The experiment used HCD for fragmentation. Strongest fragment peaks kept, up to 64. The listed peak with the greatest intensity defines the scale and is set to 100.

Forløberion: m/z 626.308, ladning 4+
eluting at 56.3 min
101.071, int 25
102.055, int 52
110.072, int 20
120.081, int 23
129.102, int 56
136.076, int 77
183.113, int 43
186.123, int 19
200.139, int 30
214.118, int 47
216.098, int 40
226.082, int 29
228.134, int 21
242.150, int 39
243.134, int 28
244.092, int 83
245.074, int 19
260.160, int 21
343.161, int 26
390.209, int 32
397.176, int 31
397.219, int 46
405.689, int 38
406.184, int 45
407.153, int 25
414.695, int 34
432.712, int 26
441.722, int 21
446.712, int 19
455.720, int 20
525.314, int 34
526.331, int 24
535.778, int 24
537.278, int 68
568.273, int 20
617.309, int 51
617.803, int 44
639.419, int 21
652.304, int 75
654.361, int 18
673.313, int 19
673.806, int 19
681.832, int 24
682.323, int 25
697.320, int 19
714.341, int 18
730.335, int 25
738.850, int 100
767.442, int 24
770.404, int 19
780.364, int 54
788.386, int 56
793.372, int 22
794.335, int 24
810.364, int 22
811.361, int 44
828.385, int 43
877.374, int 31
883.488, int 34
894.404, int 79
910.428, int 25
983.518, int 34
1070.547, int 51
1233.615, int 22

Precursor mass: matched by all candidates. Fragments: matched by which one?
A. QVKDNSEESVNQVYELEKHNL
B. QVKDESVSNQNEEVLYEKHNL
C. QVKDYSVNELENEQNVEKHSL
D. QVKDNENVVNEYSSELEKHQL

Which one? D, QVKDNENVVNEYSSELEKHQL.

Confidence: 99%
What each peak is:
- y12(2+), 738.850
- internal NE, 244.092
- Imm-Y, 136.076
- y13(2+), 788.386
- Imm-E, 102.055
- y9, 1070.547
- y10(2+), 617.309
- internal NV, 214.118
- y3, 397.219
- b7-NH3(2+), 406.184
- b7-NH3, 811.361
- b7, 828.385
- internal NE-CO, 216.098
- y2-H2O, 242.150
- b7-H2O(2+), 405.689
- y4, 525.314
- b7(2+), 414.695
- y8, 983.518
- a2, 200.139
- internal NE-H2O, 226.082
- y2-NH3, 243.134
- internal ENV, 343.161
- y12-NH3(2+), 730.335
- b8-NH3, 910.428
- a1, 101.071
- y9(2+), 535.778
- y6, 767.442
- y11(2+), 681.832
- y10, 1233.615
- b2, 228.134
- y2, 260.160
- b8-NH3(2+), 455.720
- b5-NH3, 568.273
- Imm-H, 110.072
- internal NV-CO, 186.123
- b6-NH3, 697.320
- y11-NH3(2+), 673.313
- b6, 714.341
- y5, 654.361